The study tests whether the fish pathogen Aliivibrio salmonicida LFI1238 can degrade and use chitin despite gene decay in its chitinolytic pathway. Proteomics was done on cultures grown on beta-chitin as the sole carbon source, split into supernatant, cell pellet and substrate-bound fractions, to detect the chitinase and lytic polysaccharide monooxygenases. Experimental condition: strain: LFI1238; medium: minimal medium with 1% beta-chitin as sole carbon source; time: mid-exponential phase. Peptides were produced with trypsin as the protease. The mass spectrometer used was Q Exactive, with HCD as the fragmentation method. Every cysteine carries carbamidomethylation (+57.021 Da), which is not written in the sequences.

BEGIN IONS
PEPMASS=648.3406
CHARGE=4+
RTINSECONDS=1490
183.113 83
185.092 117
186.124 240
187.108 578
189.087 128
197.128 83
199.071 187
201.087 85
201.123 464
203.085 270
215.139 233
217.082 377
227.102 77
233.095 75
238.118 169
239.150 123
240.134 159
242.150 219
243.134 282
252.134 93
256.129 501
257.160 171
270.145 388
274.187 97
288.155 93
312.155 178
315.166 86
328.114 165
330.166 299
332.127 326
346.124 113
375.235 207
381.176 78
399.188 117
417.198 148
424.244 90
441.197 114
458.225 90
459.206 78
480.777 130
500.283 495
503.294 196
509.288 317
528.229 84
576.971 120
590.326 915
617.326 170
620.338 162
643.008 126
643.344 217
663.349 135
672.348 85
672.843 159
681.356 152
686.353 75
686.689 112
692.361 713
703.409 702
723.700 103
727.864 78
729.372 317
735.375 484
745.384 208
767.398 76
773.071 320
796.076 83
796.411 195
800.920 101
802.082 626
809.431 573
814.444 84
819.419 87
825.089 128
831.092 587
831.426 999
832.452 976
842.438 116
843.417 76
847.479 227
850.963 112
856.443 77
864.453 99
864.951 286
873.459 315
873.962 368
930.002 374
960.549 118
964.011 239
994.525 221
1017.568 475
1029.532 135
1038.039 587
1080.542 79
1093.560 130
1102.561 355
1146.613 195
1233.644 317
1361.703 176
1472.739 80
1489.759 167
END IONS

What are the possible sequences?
{"VSSLESELQKQQSEGKEISQTVR": "99%"}

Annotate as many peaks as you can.
183.11 -> int SL-H2O | 186.12 -> int GK | 187.11 -> b2 | 189.09 -> int ES-CO | 199.07 -> int ES-H2O | 201.12 -> int SL | 215.14 -> int LE-CO | 217.08 -> int ES | 242.15 -> int LQ | 243.13 -> int LE | 256.13 -> b3-H2O | 257.16 -> y2-NH3 | 270.15 -> int SSL-H2O | 274.19 -> y2 | 288.16 -> int SSL | 312.16 -> int SLE-H2O | 315.17 -> int EGK | 328.11 -> int ESE-H2O | 330.17 -> int SLE | 346.12 -> int ESE | 375.24 -> y3 | 417.20 -> int SSLE | 458.23 -> int SELQ | 459.21 -> int LESE | 480.78 -> y8++ | 500.28 -> y9-H2O++ | 503.29 -> y4 | 509.29 -> y9++ | 590.33 -> y5 | 617.33 -> y11++ | 620.34 -> y16+++ | 663.35 -> y17+++ | 672.35 -> y12-H2O++ | 672.84 -> y12-NH3++ | 681.36 -> y12++ | 692.36 -> y18+++ | 703.41 -> y6 | 735.38 -> y19+++ | 745.38 -> y13++ | 800.92 -> y14-NH3++ | 802.08 -> y21+++ | 809.43 -> y14++ | 814.44 -> y7-H2O | 831.09 -> y22+++ | 831.43 -> y22+++ iso1 | 832.45 -> y7 | 864.45 -> y15-H2O++ | 864.95 -> y15-NH3++ | 873.46 -> y15++ | 873.96 -> y15++ iso1 | 930.00 -> y16++ | 960.55 -> y8 | 994.53 -> y17++ | 1017.57 -> y9 | 1029.53 -> y18-NH3++ | 1038.04 -> y18++ | 1093.56 -> y19-H2O++ | 1102.56 -> y19++ | 1146.61 -> y10 | 1233.64 -> y11 | 1361.70 -> y12 | 1472.74 -> y13-NH3 | 1489.76 -> y13

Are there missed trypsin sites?
n = 2; after K10 and K16.

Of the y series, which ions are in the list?
y2, y3, y4, y5, y6, y7, y8, y9, y10, y11, y12, y13, y14, y15, y16, y17, y18, y19, y21 and y22.